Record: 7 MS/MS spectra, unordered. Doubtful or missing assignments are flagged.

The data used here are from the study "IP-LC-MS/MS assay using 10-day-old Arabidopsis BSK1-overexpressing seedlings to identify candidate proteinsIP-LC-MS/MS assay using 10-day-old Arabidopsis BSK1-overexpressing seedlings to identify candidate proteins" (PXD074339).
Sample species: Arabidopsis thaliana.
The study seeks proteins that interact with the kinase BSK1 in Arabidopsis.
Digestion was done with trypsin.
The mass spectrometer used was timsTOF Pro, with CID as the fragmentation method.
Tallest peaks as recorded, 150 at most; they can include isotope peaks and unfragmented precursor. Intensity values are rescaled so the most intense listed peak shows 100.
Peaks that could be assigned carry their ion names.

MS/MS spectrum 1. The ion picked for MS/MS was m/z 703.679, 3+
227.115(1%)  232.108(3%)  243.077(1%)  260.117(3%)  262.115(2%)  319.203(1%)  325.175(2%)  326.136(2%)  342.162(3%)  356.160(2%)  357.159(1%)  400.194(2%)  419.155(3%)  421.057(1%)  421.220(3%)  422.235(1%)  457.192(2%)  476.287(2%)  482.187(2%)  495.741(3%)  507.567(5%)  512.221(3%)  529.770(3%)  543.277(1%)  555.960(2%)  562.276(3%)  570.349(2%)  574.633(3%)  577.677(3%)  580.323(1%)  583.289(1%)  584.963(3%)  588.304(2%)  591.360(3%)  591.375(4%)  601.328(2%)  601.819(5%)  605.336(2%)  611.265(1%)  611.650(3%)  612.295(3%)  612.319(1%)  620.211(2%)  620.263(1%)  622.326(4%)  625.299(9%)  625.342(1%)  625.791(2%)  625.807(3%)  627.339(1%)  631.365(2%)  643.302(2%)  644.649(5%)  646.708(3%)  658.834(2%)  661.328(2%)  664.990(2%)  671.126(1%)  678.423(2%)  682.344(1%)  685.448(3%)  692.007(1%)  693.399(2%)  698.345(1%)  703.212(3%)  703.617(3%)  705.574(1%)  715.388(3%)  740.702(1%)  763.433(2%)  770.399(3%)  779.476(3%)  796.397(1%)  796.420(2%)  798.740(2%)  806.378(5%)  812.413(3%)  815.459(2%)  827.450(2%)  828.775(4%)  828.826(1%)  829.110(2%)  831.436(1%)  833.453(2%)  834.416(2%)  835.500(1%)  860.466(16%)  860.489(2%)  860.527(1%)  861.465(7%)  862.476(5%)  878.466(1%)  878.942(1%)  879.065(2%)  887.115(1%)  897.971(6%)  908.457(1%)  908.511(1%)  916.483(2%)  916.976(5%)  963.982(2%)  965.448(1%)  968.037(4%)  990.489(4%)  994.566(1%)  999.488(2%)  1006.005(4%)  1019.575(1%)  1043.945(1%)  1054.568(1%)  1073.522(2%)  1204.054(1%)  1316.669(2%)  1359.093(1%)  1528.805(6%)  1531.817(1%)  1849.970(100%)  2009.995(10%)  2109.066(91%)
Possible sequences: no confident match

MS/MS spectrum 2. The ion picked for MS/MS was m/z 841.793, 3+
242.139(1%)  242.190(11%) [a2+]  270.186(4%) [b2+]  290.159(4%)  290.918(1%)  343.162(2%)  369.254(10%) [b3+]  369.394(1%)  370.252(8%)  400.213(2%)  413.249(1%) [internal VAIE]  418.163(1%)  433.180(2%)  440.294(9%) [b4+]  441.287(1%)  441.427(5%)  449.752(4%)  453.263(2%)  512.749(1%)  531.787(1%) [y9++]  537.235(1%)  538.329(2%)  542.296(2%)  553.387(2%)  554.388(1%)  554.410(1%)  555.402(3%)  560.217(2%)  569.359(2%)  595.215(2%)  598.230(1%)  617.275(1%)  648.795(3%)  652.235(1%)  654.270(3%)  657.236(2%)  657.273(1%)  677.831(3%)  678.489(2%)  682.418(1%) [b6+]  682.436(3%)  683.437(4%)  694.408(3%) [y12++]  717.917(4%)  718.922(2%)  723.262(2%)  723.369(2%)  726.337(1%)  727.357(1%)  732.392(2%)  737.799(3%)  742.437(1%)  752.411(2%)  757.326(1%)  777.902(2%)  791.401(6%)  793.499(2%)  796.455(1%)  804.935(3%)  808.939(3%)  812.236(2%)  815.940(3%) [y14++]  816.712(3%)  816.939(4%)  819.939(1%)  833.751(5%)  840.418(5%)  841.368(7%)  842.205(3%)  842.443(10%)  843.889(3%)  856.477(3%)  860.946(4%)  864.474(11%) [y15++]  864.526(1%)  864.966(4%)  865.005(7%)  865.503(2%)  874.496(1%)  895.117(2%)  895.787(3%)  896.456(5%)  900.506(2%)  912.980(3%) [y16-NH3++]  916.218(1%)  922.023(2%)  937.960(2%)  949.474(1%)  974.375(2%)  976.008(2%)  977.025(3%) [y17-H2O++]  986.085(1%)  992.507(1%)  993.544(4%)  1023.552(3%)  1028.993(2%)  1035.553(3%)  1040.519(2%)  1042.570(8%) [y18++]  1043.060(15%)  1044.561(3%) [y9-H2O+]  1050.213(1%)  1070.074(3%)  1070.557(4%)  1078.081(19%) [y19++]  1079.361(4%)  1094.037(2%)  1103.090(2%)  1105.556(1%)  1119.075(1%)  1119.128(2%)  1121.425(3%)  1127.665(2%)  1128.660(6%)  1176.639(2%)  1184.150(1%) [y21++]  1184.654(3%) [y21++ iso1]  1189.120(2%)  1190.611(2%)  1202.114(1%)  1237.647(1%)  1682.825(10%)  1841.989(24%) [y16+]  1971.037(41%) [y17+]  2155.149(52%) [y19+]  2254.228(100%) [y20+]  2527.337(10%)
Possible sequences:
1. [Carbamidomethyl]-VIVAIENPQDIIVQSARPYGQR | speculative

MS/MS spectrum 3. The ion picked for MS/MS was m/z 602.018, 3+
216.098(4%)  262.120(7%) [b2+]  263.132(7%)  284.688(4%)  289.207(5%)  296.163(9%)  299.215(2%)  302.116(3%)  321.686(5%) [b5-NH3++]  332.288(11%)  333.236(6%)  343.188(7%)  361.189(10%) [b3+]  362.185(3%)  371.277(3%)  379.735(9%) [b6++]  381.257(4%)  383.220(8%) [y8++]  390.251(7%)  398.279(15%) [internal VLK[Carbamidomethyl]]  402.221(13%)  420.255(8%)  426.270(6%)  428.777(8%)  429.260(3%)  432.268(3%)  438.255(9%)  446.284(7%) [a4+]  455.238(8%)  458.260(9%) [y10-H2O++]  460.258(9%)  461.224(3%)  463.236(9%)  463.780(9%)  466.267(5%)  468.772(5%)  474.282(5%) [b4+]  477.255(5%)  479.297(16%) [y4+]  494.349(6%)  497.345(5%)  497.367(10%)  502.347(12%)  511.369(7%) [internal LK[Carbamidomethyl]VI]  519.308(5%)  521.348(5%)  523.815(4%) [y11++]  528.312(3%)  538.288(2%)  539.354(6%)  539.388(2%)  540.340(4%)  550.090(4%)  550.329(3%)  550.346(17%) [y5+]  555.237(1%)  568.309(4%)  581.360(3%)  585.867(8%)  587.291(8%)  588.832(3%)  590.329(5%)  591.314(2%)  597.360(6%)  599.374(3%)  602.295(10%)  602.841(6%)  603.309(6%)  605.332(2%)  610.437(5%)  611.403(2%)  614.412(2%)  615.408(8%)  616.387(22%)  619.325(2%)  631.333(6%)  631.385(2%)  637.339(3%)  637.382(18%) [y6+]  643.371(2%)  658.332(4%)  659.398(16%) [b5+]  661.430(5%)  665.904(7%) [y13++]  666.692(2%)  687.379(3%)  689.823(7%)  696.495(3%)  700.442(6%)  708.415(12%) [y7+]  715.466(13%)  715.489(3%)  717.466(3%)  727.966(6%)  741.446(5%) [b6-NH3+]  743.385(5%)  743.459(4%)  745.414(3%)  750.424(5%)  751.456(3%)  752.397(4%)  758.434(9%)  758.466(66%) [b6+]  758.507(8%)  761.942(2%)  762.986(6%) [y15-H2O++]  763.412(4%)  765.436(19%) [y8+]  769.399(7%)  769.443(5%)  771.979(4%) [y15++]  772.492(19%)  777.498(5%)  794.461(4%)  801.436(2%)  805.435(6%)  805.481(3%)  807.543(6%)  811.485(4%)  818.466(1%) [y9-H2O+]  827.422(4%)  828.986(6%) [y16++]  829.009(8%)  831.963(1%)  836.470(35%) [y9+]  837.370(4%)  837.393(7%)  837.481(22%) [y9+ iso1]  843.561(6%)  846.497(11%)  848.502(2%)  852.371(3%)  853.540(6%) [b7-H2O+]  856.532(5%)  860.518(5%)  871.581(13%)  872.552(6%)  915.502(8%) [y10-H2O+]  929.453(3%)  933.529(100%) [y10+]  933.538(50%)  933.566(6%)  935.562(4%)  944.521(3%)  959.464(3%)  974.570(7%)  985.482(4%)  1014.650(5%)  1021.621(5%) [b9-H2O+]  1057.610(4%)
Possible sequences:
1. FNVLK[Carbamidomethyl]VIPAGASAFGKK | fair

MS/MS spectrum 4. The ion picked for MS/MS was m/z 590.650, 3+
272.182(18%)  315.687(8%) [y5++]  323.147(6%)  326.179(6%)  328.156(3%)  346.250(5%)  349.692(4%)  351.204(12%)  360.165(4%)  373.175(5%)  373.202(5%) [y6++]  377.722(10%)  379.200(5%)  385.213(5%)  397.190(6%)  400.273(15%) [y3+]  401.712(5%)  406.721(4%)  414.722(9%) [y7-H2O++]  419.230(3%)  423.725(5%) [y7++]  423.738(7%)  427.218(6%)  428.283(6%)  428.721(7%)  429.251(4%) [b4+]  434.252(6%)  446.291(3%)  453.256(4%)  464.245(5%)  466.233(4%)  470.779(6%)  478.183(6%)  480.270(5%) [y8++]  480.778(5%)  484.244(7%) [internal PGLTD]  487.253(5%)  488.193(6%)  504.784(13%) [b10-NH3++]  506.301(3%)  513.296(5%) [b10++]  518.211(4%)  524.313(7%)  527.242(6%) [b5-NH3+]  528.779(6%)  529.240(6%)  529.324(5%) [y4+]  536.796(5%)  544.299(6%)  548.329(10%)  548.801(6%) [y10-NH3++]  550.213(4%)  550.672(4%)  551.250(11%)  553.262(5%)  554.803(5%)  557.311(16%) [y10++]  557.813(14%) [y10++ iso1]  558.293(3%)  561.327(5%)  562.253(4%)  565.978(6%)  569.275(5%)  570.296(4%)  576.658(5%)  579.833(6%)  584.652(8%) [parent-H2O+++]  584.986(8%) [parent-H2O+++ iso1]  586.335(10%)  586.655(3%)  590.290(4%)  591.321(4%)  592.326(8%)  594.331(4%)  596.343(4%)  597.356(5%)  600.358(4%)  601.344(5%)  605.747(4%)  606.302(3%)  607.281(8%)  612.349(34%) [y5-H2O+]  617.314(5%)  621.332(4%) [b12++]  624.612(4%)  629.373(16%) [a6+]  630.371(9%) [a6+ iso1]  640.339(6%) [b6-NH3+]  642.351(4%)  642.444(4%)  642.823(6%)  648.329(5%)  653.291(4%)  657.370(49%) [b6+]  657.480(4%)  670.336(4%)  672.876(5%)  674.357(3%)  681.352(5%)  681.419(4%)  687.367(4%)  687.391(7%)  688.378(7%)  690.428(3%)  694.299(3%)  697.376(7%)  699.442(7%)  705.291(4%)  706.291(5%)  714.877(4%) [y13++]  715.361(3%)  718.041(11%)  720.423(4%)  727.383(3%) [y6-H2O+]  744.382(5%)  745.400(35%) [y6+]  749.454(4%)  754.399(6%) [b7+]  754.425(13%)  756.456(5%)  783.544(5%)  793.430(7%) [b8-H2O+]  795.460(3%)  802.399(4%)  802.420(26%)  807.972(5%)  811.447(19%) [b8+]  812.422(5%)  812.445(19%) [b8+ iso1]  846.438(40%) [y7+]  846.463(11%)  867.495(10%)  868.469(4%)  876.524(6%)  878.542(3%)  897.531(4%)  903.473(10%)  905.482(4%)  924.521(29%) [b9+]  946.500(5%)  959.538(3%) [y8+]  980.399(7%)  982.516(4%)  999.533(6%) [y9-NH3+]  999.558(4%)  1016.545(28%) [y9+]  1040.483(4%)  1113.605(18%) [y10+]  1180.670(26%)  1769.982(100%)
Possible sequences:
1. K[Carbamidomethyl]GVSDLPGLTDTEKPR | tentative
2. [Carbamidomethyl]-KGVSDLPGLTDTEKPR | speculative
Too few site-determining ions to place the modification firmly.

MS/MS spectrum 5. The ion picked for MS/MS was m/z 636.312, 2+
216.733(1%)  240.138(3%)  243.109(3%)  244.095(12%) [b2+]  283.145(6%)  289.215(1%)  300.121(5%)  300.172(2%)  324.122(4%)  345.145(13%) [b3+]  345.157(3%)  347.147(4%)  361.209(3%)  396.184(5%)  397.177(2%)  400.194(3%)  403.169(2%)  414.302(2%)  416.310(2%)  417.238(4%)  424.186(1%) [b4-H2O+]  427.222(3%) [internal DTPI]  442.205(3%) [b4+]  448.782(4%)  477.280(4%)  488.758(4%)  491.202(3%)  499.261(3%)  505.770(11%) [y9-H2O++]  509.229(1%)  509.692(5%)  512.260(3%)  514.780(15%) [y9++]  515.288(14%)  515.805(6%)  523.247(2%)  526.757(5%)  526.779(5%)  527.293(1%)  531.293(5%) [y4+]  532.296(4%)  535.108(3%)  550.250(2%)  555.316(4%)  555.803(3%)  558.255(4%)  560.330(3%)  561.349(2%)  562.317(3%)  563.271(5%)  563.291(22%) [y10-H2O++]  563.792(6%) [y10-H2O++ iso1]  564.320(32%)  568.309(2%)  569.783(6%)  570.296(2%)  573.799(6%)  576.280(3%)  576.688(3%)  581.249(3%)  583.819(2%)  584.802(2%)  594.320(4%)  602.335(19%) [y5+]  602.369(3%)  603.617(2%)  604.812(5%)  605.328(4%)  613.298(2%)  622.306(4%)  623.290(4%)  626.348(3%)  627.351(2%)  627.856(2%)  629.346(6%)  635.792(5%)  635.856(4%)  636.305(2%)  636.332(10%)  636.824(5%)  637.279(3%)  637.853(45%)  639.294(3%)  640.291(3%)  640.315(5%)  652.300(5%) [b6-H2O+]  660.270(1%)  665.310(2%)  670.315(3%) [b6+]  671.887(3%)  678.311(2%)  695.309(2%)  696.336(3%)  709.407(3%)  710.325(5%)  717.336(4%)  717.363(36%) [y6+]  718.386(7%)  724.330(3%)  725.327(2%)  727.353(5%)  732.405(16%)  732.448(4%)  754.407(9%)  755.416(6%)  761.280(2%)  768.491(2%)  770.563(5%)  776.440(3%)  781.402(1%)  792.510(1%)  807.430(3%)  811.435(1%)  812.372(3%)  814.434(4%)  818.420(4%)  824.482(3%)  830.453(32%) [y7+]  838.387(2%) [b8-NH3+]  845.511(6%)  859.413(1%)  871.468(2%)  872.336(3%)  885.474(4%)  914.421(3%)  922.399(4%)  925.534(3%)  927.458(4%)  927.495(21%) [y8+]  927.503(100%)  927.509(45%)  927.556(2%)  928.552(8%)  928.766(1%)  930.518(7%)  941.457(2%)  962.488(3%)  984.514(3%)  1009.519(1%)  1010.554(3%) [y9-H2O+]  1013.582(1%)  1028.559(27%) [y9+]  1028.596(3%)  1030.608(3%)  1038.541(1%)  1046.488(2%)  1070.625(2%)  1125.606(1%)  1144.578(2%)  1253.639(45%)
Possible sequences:
1. [Carbamidomethyl]-ADTPIDANEIR | tentative
2. AD[Carbamidomethyl]TPIDANEIR | speculative
Too few site-determining ions to place the modification firmly.

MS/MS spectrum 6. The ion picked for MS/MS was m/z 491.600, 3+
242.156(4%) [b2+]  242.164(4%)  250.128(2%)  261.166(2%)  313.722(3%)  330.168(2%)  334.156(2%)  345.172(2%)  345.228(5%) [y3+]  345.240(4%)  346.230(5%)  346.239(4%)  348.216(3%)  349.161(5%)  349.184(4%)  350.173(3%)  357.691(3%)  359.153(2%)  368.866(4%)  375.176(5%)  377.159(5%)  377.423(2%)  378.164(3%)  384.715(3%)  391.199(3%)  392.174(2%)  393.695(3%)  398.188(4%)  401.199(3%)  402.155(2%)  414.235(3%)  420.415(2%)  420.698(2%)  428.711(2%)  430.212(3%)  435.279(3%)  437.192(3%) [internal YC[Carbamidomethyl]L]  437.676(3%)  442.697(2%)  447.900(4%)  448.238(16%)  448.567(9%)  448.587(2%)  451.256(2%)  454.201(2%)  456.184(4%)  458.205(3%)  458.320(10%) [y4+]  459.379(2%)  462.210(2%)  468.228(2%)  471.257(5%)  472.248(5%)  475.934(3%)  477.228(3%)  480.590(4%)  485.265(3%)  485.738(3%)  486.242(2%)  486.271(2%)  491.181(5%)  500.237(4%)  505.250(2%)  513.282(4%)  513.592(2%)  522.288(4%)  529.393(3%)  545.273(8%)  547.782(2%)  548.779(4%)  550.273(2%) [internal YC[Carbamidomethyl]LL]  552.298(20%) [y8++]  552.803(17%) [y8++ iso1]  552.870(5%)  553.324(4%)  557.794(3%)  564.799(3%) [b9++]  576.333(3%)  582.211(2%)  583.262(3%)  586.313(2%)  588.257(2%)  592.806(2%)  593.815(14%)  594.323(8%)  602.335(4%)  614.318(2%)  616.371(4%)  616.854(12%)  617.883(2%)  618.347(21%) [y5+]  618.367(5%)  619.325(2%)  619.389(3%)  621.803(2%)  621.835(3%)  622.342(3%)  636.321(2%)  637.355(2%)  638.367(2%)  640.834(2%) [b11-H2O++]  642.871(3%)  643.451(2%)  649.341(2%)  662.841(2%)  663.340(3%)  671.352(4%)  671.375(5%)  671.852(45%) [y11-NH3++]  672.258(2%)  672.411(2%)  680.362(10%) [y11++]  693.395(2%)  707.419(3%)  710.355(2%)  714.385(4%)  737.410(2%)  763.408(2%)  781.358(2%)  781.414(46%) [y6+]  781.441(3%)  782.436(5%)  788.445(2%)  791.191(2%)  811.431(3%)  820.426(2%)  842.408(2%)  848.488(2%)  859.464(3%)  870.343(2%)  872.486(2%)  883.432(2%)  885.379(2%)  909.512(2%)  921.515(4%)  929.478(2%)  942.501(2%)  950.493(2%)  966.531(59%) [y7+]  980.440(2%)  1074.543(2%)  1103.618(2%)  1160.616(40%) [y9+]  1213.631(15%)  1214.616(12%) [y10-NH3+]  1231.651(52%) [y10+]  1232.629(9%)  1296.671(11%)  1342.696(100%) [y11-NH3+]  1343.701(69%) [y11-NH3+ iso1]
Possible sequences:
1. LQAGHK[Carbamidomethyl]YC[Carbamidomethyl]LLGR | fair

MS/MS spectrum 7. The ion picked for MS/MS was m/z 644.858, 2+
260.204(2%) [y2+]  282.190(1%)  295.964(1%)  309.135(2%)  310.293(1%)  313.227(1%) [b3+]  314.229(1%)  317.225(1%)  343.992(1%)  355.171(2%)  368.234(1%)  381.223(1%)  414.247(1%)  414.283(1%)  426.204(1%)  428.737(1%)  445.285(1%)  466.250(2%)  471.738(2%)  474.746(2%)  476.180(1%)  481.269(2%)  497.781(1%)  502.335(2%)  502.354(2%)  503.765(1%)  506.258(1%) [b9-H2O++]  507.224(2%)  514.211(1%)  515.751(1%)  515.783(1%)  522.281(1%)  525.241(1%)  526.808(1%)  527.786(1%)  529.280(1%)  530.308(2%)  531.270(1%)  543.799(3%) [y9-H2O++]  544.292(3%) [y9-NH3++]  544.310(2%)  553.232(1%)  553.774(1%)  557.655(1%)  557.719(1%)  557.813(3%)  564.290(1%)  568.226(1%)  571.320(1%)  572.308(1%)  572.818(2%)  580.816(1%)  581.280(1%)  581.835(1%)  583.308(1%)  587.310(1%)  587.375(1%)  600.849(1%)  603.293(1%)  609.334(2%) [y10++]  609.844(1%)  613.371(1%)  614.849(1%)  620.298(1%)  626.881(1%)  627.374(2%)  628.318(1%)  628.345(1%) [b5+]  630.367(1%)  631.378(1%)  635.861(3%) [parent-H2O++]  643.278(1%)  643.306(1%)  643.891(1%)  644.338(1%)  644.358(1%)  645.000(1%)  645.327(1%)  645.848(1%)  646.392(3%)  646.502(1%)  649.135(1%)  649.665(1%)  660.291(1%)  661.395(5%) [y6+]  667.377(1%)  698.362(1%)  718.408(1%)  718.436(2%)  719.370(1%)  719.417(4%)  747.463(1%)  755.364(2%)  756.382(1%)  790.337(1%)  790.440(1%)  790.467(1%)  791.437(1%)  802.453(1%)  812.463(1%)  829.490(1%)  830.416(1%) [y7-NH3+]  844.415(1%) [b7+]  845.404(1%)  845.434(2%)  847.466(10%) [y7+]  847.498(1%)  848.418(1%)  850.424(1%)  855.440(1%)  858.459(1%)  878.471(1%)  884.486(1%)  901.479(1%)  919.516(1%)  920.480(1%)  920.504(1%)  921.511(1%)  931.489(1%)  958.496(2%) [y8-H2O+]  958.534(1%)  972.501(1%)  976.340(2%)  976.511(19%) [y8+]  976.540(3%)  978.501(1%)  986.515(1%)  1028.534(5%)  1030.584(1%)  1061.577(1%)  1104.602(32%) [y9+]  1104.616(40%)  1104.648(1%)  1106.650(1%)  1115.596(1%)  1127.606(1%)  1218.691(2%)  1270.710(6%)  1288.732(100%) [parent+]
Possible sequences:
1. AIKEE[Carbamidomethyl]SEGKLK | tentative
2. AIKEESEGK[Carbamidomethyl]LK | speculative
Too few site-determining ions to place the modification firmly.